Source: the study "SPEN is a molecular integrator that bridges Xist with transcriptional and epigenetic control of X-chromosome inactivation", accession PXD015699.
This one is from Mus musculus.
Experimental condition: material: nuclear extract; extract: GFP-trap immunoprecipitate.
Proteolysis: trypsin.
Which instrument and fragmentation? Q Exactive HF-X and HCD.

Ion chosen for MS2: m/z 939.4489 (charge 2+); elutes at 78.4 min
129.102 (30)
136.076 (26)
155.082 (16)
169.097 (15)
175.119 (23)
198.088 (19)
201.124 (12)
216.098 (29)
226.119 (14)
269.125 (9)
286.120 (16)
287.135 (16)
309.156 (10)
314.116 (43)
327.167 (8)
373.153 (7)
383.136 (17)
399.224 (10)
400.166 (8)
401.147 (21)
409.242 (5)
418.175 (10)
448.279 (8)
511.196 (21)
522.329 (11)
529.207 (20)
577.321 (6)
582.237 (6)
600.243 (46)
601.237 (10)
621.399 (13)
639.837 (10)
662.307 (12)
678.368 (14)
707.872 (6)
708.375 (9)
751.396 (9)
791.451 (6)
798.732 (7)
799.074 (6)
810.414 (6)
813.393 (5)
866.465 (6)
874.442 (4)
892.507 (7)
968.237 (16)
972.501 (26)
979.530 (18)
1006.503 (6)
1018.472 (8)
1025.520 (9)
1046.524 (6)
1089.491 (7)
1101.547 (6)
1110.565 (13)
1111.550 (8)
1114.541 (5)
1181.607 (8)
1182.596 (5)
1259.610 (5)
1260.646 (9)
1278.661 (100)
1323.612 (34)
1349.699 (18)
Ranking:
#1 (-17.03)-QMASQAPAMSTLTESTLK (very high)
Modifications: cyclisation to pyroglutamate on the N-terminus | Formula: C78H132N20O29S2 | Calculated monoisotopic mass: 1876.8911 Da | Precursor error: -4.2 ppm | Matched intensity: 59% | Cleavages seen: 12 of 17 | Organism: Mus musculus
Fragment annotation: 1278.661 is y12, 600.243 is b6, 314.116 is b3, 129.102 is y1-H2O, 216.098 is internal SQ, 511.196 is b5-H2O, 401.147 is b4, 529.207 is b5, 198.088 is internal SQ-H2O, 979.530 is y9, 1349.699 is y13, 383.136 is b4-H2O, 287.135 is internal ASQ, 286.120 is a3, 169.097 is internal AP, 678.368 is y6, 1110.565 is y10, 418.175 is internal MASQ, 639.837 is y12^2, 269.125 is internal ASQ-H2O, 1260.646 is y12-H2O, 1181.607 is y11, 448.279 is y4, 373.153 is a4, 892.507 is y8, 577.321 is y5, 791.451 is y7, 582.237 is b6-H2O